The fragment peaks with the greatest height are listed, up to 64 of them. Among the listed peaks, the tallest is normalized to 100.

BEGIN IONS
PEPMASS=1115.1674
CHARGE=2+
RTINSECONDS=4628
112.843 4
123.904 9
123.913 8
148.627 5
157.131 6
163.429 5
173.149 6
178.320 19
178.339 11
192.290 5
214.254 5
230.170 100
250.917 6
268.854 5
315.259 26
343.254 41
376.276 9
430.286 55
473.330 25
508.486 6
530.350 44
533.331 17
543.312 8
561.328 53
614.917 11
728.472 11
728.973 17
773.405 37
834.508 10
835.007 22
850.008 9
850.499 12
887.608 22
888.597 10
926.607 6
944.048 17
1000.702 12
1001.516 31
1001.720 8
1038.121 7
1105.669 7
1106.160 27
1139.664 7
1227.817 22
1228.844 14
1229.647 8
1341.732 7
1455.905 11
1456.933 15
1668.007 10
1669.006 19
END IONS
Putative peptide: no reliable match
Precursor neutral mass: 2228.320 Da

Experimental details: Derived from Homo sapiens. Recorded for this sample: material: cultured cells. Protease used: trypsin. Spectra from Orbitrap Fusion Lumos, fragmentation method HCD.